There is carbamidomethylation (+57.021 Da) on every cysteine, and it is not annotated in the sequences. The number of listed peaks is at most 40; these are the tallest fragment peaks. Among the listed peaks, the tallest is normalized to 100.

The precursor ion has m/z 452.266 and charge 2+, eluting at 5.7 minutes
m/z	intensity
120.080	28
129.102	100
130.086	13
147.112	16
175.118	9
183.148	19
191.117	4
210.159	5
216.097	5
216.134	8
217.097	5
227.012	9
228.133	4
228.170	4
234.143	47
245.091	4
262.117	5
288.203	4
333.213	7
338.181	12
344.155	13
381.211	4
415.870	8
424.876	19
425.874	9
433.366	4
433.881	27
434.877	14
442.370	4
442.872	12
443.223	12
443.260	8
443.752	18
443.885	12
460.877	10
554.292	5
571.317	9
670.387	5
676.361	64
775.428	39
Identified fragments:
y1 147.112
y2 234.143
y3 333.213
y6 676.361
y7 775.428
b2 228.170
b4 443.260
b5 571.317
b6 670.387
y1-H2O 129.102
y1-NH3 130.086
y2-H2O 216.134
b2-H2O 210.159
b5-NH3 554.292
precursor-NH3^2+ 443.752
int SQ 216.097
int QV 228.133
int SQQ 344.155
int VSQQ 443.223
ID: KVSQQVSK [55%]; alternatively KVTNQVSK [45%]
Another sequence also explains some of the peaks.

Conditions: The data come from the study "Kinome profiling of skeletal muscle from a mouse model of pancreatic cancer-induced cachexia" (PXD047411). The sample comes from Mus musculus. Sample details: strain: C57BL/6J; material: quadriceps muscle; extract: multiplexed kinase inhibitor bead enrichment. Peptides were generated by digestion with trypsin. Recorded with HCD fragmentation (instrument: Q Exactive HF).